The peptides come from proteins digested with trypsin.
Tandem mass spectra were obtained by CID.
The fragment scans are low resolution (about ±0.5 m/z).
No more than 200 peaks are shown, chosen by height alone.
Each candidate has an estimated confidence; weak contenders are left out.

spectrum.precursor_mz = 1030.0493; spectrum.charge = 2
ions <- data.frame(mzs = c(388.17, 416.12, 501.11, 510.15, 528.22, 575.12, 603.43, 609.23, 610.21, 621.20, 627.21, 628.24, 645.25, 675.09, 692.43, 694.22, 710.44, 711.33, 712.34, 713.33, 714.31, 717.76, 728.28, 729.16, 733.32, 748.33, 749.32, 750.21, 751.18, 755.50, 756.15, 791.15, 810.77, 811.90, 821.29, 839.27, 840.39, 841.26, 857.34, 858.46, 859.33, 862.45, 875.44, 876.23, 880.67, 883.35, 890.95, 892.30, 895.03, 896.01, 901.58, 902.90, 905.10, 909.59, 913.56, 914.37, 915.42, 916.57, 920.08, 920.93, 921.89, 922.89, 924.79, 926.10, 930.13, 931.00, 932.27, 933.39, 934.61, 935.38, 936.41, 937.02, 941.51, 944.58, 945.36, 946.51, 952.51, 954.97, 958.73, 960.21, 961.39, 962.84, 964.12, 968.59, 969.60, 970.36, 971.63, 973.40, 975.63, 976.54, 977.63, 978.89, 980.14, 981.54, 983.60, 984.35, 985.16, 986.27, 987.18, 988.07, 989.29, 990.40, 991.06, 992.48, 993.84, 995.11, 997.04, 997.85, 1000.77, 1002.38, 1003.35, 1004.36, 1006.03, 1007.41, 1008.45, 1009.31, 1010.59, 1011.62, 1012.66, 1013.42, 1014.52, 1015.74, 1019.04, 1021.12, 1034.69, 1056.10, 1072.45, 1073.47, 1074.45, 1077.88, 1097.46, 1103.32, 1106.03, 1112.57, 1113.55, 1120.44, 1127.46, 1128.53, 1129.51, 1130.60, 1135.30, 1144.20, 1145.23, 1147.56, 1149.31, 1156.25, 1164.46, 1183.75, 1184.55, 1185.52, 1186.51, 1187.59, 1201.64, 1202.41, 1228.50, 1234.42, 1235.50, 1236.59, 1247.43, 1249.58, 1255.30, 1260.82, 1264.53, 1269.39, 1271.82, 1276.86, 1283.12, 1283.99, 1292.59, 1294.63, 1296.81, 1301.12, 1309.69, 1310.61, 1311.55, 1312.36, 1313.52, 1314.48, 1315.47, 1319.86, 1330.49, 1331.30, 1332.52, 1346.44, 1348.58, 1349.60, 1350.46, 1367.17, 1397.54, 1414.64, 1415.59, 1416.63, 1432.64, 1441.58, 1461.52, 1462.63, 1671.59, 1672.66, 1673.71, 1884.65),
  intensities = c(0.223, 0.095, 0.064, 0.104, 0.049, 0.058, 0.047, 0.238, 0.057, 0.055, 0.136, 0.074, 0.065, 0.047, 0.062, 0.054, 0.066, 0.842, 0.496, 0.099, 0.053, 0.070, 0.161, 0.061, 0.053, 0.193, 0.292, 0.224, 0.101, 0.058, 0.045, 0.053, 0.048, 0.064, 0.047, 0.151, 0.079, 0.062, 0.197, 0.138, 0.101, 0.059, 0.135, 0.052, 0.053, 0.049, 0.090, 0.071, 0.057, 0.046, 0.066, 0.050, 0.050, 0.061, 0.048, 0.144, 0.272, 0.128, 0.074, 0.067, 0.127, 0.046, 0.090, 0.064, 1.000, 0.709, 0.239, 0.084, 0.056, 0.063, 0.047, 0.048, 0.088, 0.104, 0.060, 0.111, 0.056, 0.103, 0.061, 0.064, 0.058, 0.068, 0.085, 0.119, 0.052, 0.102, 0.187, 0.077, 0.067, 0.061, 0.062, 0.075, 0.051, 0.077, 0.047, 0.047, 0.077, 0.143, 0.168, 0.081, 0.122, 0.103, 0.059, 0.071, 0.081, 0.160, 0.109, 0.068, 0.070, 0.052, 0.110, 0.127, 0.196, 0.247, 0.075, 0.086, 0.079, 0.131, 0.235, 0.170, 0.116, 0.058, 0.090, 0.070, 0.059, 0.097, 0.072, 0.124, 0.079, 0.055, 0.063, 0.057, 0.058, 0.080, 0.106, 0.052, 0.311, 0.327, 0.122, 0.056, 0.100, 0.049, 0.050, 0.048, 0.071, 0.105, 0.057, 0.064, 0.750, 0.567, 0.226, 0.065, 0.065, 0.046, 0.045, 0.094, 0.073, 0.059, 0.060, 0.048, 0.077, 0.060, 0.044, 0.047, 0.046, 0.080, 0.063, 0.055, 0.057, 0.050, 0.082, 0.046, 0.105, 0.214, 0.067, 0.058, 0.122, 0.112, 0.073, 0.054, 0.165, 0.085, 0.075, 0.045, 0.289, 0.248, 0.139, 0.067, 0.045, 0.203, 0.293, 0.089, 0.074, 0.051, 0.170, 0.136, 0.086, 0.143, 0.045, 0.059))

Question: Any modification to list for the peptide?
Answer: No, none.

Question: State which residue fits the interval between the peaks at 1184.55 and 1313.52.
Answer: The interval measures 128.97 and matches glutamate (E), residue mass 129.04.

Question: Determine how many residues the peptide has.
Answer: It has 19 residues.

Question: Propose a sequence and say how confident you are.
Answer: SLPFTVTEGPDGFPLINVR
Certainty: almost certain

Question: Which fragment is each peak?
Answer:
388.17 → y3
711.33 → y6
858.46 → y7
915.42 → y8
1127.46 → y10
1184.55 → y11
1313.52 → y12
1414.64 → y13
930.13 → y17++
645.25 → b6
875.44 → b8
932.27 → b9
1348.58 → b13
528.22 → b5-H2O
627.21 → b6-H2O
728.28 → b7-H2O
857.34 → b8-H2O
914.37 → b9-H2O
1330.49 → b13-H2O
628.24 → b6-H2O 13C
712.34 → y6 13C
729.16 → b7-H2O 13C
916.57 → y8 13C
933.39 → b9 13C
1185.52 → y11 13C
1314.48 → y12 13C
1331.30 → b13-H2O 13C
1349.60 → b13 13C

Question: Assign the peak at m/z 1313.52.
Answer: That peak, m/z 1313.52, is y12: the last 12 residues (EGPDGFPLINVR), charge 1+.

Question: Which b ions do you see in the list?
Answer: b6, b8, b9 and b13.

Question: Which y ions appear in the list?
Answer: y3, y6, y7, y8, y10, y11, y12, y13 and y17.